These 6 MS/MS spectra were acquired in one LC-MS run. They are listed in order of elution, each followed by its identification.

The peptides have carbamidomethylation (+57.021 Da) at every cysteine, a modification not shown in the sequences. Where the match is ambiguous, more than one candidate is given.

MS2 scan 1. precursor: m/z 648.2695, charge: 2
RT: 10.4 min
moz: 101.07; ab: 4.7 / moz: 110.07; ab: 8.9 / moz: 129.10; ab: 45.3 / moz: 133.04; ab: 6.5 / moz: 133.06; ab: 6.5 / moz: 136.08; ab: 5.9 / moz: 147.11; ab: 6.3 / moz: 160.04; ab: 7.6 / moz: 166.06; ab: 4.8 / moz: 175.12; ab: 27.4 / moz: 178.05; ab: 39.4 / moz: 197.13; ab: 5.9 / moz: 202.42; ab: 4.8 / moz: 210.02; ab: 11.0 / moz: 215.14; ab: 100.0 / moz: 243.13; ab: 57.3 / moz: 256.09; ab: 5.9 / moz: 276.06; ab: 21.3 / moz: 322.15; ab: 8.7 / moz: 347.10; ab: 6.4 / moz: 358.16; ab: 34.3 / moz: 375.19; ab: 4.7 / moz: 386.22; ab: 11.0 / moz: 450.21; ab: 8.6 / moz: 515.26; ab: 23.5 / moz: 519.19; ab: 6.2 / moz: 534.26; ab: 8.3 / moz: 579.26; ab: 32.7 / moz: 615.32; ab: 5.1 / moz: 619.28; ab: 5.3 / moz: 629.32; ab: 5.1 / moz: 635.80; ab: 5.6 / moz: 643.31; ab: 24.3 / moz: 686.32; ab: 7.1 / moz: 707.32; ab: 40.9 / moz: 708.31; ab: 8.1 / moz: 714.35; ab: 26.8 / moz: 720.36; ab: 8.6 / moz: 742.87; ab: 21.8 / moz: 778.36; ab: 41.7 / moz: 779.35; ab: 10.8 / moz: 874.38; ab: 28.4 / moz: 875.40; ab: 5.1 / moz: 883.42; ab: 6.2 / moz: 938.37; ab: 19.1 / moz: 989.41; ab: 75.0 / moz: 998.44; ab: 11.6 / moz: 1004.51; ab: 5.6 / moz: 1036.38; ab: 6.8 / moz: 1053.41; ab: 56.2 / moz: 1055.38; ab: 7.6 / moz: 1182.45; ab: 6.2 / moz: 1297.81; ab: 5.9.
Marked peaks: 215.14 [a2]; 989.41 [y8-CH4SO]; 243.13 [b2]; 1053.41 [y8]; 778.36 [y6]; 707.32 [y5]; 358.16 [b3]; 579.26 [y4]; 874.38 [y7-CH4SO]; 175.12 [y1]; 714.35 [y6-CH4SO]; 643.31 [y5-CH4SO]; 515.26 [y4-CH4SO]; 276.06 [int(DC)]; 938.37 [y7]; 386.22 [y3-CH4SO]; 322.15 [y2]; 450.21 [y3]; 1036.38 [y8-NH3]; 133.04 [imm. C(cam)]; 347.10 [int(DCA)]; 1182.45 [y9]; 101.07 [imm. Q]
Possible identities:
* LEDCAQEQM(+15.99)R, 0.99
Molecular formula: C49H82N16O21S2 | Calculated mass: 1294.5282 Da | Mass error: -2.9 ppm | Order not shown by the fragments: none

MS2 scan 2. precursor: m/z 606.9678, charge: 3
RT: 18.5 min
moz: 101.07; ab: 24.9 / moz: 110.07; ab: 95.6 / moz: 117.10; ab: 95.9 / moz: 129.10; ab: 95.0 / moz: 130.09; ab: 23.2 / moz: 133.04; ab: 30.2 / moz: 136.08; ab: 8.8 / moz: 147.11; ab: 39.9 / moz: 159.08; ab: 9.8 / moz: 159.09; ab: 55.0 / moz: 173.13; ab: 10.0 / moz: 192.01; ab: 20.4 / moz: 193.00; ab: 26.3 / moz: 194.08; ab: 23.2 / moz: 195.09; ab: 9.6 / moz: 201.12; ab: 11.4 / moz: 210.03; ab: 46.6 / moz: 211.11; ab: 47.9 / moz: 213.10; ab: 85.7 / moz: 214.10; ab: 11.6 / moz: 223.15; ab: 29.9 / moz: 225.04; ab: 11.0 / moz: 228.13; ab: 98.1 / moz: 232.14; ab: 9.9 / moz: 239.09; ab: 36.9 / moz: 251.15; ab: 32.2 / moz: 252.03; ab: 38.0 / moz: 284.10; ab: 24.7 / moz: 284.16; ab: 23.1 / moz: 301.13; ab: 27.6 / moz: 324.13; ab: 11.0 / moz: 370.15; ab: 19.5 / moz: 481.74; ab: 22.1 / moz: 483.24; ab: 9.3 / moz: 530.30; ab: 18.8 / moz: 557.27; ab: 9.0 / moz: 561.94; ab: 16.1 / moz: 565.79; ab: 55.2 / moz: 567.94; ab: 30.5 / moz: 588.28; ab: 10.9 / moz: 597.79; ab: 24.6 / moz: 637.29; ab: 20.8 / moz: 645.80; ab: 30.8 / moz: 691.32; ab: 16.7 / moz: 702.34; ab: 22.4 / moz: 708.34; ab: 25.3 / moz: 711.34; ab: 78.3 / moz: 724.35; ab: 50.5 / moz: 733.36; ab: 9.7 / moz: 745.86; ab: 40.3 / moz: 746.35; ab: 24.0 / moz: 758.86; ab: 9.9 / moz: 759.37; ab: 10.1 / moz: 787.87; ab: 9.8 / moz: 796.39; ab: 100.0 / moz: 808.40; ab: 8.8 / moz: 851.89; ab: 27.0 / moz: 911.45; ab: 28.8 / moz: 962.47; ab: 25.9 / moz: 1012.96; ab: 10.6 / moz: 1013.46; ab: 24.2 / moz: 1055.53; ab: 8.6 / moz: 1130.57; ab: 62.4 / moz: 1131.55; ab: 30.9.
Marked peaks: 796.39 [y14 2+]; 228.13 [b2]; 110.07 [imm. H]; 213.10 [y2]; 1130.57 [y10]; 565.79 [y10 2+]; 211.11 [b2-NH3]; 745.86 [y13 2+]; 645.80 [y11 2+]; 133.04 [imm. C(cam)]; 851.89 [y15-NH3 2+]; 962.47 [y8]; 101.07 [imm. Q]; 702.34 [y12 2+]; 481.74 [y8 2+]; 637.29 [y11-NH3 2+]; 324.13 [y3-NH3]; 787.87 [y14-NH3 2+]; 195.09 [y2-H2O]; 557.27 [y10-NH3 2+]; 808.40 [y7-NH3]
Possible identities:
* VQTSLCPAHQDKLQHG, 0.90
Molecular formula: C76H123N25O25S | Calculated mass: 1817.8843 Da | Mass error: -1.5 ppm | Order not shown by the fragments: V1-Q2, P7-A8, H9-Q14, H15-G16

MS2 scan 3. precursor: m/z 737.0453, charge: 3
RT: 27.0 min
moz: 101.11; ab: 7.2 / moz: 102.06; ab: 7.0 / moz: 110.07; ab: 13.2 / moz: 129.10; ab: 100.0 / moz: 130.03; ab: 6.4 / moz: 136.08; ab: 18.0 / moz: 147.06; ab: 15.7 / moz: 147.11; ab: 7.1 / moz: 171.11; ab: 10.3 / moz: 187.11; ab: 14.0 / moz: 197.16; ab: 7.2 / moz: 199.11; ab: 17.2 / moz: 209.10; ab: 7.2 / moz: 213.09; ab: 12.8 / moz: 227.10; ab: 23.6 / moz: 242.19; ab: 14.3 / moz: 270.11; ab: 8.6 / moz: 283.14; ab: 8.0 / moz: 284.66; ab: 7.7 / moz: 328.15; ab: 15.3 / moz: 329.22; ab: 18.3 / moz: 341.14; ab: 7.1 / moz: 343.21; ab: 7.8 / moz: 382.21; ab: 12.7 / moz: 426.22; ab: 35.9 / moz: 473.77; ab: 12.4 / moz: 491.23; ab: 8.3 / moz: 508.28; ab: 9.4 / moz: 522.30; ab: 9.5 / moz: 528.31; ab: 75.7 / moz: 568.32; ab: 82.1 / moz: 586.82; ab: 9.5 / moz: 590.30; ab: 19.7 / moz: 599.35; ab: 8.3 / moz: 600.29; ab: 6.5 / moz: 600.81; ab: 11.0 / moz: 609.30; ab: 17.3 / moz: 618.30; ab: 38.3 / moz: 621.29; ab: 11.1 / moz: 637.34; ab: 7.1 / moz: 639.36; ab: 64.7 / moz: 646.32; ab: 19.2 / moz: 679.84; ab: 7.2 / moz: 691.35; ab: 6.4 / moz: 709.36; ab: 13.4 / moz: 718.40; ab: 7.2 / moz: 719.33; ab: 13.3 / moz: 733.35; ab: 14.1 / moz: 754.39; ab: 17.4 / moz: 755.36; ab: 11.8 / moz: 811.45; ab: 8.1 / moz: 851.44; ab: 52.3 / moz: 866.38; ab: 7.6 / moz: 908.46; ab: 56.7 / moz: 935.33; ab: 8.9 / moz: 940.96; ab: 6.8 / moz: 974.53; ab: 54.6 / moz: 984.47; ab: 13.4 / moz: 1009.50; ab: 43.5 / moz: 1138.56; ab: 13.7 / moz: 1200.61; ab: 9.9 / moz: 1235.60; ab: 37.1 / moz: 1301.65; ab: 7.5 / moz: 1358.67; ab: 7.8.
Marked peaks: 568.32 [y5]; 639.36 [y6]; 908.46 [y9]; 974.53 [b9]; 851.44 [y8]; 1009.50 [y10]; 618.30 [y12 2+]; 1235.60 [y12]; 426.22 [y8 2+]; 227.10 [int(PE)]; 646.32 [int(PAKDAY)]; 329.22 [b3]; 136.08 [imm. Y]; 754.39 [y7]; 609.30 [y12-H2O 2+]; 199.11 [int(PE-CO)]; 328.15 [int(PET)]; 242.19 [b2]; 187.11 [y2]; 1138.56 [y11]; 984.47 [y19 2+]; 213.09 [int(PD)]; 600.81 [b11 2+]; 1200.61 [b11]; 270.11 [int(GPD)]; 343.21 [y3]; 284.66 [y5 2+]; 679.84 [b13 2+]; 101.11 [a1]; 341.14 [int(GPDA)]; 102.06 [imm. E]; 940.96 [y18 2+]
Possible identities:
* KLSPAKDAYPETGPDAPQRPA, 0.99
Molecular formula: C97H153N27O32 | Calculated mass: 2208.1175 Da | Mass error: -1.5 ppm | Order not shown by the fragments: K1-L2, P4-Y9, P17-Q18, P20-A21

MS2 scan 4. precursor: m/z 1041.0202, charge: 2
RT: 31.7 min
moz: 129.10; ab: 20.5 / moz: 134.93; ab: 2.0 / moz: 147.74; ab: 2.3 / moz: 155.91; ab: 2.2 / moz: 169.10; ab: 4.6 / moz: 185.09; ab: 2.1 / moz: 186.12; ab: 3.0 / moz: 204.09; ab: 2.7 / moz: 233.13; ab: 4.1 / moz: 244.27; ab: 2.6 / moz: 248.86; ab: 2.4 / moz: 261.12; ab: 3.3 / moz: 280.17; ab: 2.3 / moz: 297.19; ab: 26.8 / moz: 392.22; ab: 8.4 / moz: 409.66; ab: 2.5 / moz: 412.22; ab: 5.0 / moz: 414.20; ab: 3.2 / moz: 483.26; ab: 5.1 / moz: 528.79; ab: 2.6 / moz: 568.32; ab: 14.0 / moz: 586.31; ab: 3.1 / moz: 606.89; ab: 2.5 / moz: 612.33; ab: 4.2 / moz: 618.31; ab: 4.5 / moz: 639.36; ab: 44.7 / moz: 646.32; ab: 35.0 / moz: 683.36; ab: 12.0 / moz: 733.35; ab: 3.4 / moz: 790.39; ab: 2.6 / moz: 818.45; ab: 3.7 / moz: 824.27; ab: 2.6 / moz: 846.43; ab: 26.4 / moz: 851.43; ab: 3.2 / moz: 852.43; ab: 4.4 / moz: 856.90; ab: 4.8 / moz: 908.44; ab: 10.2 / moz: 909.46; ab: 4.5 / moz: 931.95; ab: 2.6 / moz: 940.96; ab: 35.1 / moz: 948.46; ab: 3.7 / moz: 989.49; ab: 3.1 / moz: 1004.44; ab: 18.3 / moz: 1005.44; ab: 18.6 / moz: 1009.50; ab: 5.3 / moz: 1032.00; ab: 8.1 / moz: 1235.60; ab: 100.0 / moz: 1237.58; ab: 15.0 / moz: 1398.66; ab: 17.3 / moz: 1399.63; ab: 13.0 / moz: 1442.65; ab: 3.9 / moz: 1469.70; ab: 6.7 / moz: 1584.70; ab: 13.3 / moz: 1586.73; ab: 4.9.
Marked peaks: 1235.60 [y12]; 639.36 [y6]; 940.96 [y18 2+]; 646.32 [int(PAKDAY)]; 297.19 [int(PAK)]; 846.43 [b8]; 1398.66 [y13]; 568.32 [y5]; 1584.70 [y15]; 683.36 [b7]; 908.44 [y9]; 1032.00 [parent-H2O 2+]; 1469.70 [y14]; 1009.50 [y10]; 483.26 [int(PAKDA)]; 412.22 [int(PAKD)]; 856.90 [y16 2+]; 169.10 [y2-H2O]; 618.31 [y12 2+]; 612.33 [b6]; 1442.65 [b14]; 261.12 [int(YP)]; 851.43 [y8]; 931.95 [y18-H2O 2+]; 280.17 [b3-H2O]; 185.09 [int(SP)]
Possible identities:
* LSPAKDAYPETGPDAPQRPA, 0.90
Molecular formula: C91H141N25O31 | Calculated mass: 2080.0225 Da | Mass error: +1.6 ppm | Order not shown by the fragments: L1-S2, P3-A4, P9-E10, P13-D14, P16-A20

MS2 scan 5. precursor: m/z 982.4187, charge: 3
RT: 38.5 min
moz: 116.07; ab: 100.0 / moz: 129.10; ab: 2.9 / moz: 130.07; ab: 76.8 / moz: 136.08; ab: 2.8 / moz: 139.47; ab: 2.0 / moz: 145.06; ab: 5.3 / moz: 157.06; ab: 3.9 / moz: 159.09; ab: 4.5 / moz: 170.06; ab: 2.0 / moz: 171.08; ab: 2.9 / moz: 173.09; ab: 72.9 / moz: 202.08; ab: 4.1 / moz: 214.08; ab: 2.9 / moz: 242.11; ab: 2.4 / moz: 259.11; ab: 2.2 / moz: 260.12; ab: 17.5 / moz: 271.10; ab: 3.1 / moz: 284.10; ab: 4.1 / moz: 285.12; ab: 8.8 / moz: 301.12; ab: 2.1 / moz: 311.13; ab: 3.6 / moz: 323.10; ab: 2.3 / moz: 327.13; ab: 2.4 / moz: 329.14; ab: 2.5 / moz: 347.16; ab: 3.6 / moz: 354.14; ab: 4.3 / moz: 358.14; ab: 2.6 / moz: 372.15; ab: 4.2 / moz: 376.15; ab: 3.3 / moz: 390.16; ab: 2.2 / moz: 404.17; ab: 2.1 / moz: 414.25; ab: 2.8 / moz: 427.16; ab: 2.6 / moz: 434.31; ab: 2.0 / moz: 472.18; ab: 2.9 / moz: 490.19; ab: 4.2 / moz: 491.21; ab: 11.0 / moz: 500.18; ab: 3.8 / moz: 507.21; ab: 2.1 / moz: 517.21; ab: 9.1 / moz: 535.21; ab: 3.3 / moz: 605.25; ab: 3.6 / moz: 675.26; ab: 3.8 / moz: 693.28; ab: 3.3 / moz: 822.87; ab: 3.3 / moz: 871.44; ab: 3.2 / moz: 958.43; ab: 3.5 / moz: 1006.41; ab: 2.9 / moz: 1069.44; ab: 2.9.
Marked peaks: 116.07 [y1]; 173.09 [y2]; 260.12 [y3]; 491.21 [y6]; 285.12 [b4-H2O]; 145.06 [int(GS)]; 159.09 [imm. W]; 372.15 [b5-H2O]; 202.08 [b3]; 605.25 [y7]; 347.16 [y4]; 822.87 [y17 2+]; 535.21 [b6-H2O]; 693.28 [b8-H2O]; 1006.41 [y11]; 1069.44 [b23-NH3 2+]; 136.08 [imm. Y]; 329.14 [y4-H2O]; 242.11 [y3-H2O]; 390.16 [b5]
Possible identities:
* GGSTSYGTGSETESPRNPSSAGSWNSGSSGP, 0.90
Molecular formula: C118H177N37O52 | Calculated mass: 2944.2343 Da | Mass error: -0.0 ppm | Order not shown by the fragments: G1-S3, T4-S5, Y6-S14, P15-S20, A21-W24, S26-G27

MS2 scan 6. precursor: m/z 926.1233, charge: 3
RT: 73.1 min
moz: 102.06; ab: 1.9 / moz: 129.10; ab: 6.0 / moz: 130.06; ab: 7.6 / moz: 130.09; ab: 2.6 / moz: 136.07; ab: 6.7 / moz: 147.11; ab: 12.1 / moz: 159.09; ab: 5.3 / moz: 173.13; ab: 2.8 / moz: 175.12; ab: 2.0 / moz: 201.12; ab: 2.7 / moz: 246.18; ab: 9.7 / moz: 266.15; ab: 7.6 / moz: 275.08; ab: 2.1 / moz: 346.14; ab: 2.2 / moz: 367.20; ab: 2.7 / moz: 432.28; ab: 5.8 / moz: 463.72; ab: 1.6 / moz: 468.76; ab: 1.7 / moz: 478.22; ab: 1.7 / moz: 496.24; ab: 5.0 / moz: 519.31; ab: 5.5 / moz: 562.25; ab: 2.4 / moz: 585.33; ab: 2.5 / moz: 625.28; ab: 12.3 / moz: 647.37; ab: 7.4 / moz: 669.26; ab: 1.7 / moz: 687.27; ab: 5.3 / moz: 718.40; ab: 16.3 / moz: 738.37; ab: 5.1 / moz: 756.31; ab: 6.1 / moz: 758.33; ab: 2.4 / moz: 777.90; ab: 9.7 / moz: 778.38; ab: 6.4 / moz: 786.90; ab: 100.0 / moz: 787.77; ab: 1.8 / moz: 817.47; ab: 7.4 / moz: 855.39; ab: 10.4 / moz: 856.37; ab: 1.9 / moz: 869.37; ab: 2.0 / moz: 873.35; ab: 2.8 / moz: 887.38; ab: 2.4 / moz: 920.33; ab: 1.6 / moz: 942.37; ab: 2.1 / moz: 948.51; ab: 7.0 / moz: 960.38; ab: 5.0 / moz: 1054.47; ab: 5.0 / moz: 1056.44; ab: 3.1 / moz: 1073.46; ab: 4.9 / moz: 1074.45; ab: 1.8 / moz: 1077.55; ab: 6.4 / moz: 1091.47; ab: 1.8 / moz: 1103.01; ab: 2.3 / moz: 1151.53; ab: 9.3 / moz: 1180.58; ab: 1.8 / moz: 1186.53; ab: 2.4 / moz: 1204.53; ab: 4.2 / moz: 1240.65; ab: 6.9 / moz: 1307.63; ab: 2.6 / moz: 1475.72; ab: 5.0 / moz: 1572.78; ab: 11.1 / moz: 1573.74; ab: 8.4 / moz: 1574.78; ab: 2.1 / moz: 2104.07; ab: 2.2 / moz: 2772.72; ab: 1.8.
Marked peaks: 786.90 [y15 2+]; 718.40 [y7]; 625.28 [int(PPATEE)]; 147.11 [y1]; 1572.78 [y15]; 246.18 [y2]; 777.90 [y15-H2O 2+]; 266.15 [int(PPA)]; 817.47 [y8]; 647.37 [y6]; 948.51 [y9]; 778.38 [y15-NH3 2+]; 1077.55 [y10]; 129.10 [y1-H2O]; 432.28 [y4]; 519.31 [y5]; 159.09 [imm. W]; 687.27 [b6-H2O]; 738.37 [y14 2+]; 496.24 [int(PPATE)]; 960.38 [b8-H2O]; 1475.72 [y14]; 1073.46 [b9-H2O]; 873.35 [b7-H2O]; 173.13 [y3 2+]; 367.20 [int(PPAT)]; 201.12 [b2]; 130.09 [y1-NH3]; 1307.63 [y12]; 1186.53 [b10-H2O]; 275.08 [int(NC)]; 102.06 [imm. E]; 1091.47 [b9]; 1074.45 [b9-NH3]
Possible identities:
* SLNCTEWSLLPPATEEMVAQSSVVK, 0.99
Molecular formula: C120H194N30O41S2 | Calculated mass: 2775.3459 Da | Mass error: +0.8 ppm | Order not shown by the fragments: S1-L2, N3-L9, P12-A13, T14-E15

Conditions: The material is from Homo sapiens. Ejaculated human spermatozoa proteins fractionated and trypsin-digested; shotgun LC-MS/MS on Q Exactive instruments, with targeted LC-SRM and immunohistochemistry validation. The sample: material: ejaculated spermatozoa. Tandem mass spectra were obtained by HCD.